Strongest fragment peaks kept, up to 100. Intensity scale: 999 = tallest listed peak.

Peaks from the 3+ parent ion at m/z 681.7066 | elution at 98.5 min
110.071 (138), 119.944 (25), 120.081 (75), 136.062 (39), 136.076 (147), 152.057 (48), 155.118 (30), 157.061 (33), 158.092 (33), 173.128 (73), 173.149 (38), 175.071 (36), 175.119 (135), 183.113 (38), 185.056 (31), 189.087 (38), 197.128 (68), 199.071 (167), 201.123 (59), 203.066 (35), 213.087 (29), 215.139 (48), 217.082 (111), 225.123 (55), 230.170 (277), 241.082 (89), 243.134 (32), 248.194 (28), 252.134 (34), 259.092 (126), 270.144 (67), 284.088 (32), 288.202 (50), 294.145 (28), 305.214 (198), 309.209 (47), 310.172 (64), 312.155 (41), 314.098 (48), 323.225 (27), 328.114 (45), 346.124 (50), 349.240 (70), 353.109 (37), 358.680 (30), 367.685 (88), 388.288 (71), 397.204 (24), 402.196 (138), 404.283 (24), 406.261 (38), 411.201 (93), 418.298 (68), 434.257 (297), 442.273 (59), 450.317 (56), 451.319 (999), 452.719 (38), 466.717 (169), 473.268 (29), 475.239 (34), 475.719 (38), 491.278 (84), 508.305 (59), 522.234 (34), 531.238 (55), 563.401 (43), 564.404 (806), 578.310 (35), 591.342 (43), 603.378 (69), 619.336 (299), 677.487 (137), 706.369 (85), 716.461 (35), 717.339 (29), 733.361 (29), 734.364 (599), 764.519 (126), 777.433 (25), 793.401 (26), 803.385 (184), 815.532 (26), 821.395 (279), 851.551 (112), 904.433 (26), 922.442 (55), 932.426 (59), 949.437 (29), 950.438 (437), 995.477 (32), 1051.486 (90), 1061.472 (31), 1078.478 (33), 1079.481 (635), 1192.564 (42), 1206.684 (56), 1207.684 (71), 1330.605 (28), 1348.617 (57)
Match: (+304.21)-EGQDSEELSSLIK(+304.21) - confident
Modifications: a TMTpro tag on the N-terminus and a TMTpro tag on K13 | Monoisotopic mass: 2042.1029 Da | Precursor mass error: -2.4 ppm | Share of listed intensity explained: 68% | Bonds covered: 12 of 12 | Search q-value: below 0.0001 | From protein: Hormone-sensitive lipase (LIPE, Q05469) | Observed mass: 2042.098 Da | Residues whose order the peaks leave open: none
Assignments: 157.061 = internal-SS-18; 173.128 = internal-LS-28; 175.071 = internal-SS; 183.113 = internal-LS-18; 185.056 = internal-DS-18; 189.087 = internal-SE-28; 199.071 = internal-SE-18; 201.123 = internal-LS; 203.066 = internal-DS; 215.139 = internal-EL-28; 217.082 = internal-SE; 225.123 = internal-EL-18; 241.082 = internal-EE-18; 243.134 = internal-EL; 259.092 = internal-EE; 305.214 = whole tag; 328.114 = internal-SEE-18; 346.124 = internal-SEE; 406.261 = a1; 434.257 = b1; 451.319 = y1; 473.268 = b2-18; 491.278 = b2; 564.404 = y2; 591.342 = a3; 619.336 = b3; 677.487 = y3; 706.369 = a4; 717.339 = b4-17; 734.364 = b4; 764.519 = y4; 793.401 = a5; 803.385 = b5-18; 821.395 = b5; 851.551 = y5; 922.442 = a6; 932.426 = b6-18; 950.438 = b6; 1051.486 = a7; 1061.472 = b7-18; 1079.481 = b7; 1192.564 = b8; 1348.617 = b10-18

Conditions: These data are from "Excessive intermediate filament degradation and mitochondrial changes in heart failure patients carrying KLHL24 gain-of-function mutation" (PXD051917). The sample originates from Homo sapiens. Digestion of the proteins employed trypsin. How were the spectra acquired? On Orbitrap Exploris 480, using HCD.